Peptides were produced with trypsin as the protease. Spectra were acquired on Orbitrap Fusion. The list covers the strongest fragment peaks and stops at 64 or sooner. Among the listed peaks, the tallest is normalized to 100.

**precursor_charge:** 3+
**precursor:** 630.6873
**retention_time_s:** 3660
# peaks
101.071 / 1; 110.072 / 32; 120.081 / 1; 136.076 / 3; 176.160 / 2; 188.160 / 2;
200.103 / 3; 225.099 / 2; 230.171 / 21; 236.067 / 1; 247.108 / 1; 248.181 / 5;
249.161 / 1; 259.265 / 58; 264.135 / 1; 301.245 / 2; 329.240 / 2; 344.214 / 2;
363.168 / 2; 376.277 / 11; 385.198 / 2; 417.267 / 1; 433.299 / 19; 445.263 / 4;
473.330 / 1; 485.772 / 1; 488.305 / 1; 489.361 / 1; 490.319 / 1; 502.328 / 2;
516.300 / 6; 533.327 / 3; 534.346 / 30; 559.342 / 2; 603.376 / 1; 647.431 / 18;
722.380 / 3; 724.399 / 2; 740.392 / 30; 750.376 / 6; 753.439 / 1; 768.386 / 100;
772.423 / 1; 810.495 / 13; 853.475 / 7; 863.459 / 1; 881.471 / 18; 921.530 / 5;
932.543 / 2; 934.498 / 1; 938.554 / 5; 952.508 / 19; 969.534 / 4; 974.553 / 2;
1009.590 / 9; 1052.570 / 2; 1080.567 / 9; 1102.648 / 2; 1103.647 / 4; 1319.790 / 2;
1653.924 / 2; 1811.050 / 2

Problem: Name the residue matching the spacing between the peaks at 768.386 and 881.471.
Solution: Between the peaks lies a gap of 113.085, matching leucine or isoleucine (L/I), for which the residue mass is 113.084.

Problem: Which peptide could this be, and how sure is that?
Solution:
  (+229.16)-NTADHIAQYLTGK(+229.16) | 99%

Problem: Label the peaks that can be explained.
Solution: 376.277 is y1, 433.299 is y2, 534.346 is y3, 647.431 is y4, 810.495 is y5, 938.554 is y6, 1009.590 is y7, 344.214 is b1, 445.263 is b2, 516.300 is b3, 768.386 is b5, 881.471 is b6, 952.508 is b7, 1080.567 is b8, 921.530 is y6-NH3, 750.376 is b5-H2O, 863.459 is b6-H2O, 934.498 is b7-H2O, 417.267 is a2, 488.305 is a3, 740.392 is a5, 853.475 is a6, 1052.570 is a8, 200.103 is int AQ, 363.168 is int AQY, 101.071 is Q immonium, 110.072 is H immonium, 136.076 is Y immonium, 230.171 is cleaved tag